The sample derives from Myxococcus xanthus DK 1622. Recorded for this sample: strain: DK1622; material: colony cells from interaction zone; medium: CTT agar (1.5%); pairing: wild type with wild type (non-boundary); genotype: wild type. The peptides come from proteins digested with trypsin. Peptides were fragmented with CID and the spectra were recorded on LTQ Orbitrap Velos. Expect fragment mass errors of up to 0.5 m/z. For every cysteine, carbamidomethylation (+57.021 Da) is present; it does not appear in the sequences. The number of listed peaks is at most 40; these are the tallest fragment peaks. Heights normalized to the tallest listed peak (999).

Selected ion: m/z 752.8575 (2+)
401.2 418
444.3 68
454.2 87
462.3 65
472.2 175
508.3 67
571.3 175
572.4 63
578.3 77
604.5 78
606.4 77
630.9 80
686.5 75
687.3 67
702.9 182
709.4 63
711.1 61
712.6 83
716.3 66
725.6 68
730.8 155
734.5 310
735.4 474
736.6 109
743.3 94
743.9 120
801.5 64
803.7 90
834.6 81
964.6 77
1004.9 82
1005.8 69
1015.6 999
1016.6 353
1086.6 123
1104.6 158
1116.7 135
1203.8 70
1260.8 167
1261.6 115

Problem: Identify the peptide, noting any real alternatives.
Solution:
- LMGSTPDTMGLPER | high

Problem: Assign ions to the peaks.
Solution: 1015.6 -> y9, 401.2 -> y3, 1016.6 -> y9 M+1, 472.2 -> b5-H2O, 571.3 -> y5, 1260.8 -> y12, 1104.6 -> b11, 1116.7 -> y10, 1086.6 -> b11-H2O, 743.9 -> precursor-H2O²⁺, 1261.6 -> y12 M+1, 803.7 -> y7 or b8, 630.9 -> y12²⁺, 1203.8 -> y11, 508.3 -> y9²⁺, 462.3 -> a5, 572.4 -> y5 M+1

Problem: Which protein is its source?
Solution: Lipoprotein (MXAN_2903, Q1D8A9), residues 414 to 427.

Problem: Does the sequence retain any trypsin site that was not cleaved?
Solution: There are none.